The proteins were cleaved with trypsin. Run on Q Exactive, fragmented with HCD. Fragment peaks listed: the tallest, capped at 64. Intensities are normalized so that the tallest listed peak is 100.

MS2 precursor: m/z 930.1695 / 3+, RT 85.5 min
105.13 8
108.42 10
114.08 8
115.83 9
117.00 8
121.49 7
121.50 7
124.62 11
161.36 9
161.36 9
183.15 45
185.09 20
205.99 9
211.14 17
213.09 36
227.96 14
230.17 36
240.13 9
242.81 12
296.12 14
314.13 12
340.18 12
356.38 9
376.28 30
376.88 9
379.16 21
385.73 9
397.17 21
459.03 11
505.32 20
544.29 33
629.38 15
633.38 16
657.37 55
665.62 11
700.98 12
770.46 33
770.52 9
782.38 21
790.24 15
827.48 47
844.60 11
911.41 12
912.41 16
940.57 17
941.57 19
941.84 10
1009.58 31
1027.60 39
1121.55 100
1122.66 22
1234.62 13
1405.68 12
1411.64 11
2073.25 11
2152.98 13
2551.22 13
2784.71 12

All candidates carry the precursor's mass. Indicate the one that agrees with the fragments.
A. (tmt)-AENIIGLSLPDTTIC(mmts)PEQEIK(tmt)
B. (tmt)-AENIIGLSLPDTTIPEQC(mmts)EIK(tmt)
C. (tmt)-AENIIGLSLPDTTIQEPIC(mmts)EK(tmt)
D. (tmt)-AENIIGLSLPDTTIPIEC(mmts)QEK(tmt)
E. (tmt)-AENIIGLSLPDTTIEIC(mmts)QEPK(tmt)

Which one? D, (tmt)-AENIIGLSLPDTTIPIEC(mmts)QEK(tmt).

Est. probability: 99%
Annotation: 183.15 [int. LP-CO], 185.09 [int. PD-CO], 211.14 [int. LP], 213.09 [int. PD], 230.17 [cleaved tag], 296.12 [int. PDT-H2O], 314.13 [int. PDT], 340.18 [int. PIE], 376.28 [y1], 505.32 [y2], 544.29 [b3], 629.38 [a4], 633.38 [y3], 657.37 [b4], 770.46 [b5], 782.38 [y4], 827.48 [b6], 911.41 [y5], 940.57 [b7], 941.57 [b7 iso1], 1009.58 [b8-H2O], 1027.60 [b8], 1121.55 [y7], 1122.66 [b9-H2O]